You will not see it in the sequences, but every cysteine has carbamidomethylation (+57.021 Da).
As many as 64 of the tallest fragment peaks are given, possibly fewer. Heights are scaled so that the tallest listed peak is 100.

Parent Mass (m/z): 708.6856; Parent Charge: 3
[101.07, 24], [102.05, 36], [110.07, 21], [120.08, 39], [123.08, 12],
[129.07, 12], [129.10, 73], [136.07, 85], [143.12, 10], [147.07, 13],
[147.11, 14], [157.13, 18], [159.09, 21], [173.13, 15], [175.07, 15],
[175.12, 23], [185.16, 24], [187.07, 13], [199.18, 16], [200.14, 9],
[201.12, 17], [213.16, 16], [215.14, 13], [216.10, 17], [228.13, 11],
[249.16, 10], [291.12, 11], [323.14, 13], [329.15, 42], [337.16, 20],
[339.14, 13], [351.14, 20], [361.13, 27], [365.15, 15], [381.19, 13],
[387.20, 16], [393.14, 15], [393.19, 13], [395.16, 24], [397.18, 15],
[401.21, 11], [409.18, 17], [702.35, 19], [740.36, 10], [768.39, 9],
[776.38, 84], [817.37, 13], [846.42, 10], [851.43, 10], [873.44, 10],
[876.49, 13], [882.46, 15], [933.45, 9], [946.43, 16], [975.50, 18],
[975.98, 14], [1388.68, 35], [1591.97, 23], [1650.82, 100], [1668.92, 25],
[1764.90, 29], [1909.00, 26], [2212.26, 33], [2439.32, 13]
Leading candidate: unassigned
Observed mass: 2123.035 Da

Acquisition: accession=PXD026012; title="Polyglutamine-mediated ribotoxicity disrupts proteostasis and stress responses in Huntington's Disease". Species listed for the study: Homo sapiens and Mus musculus. Proteins were digested with trypsin. The peak lists were processed by MaxQuant, which moves fragments of known charge to their 1+ m/z.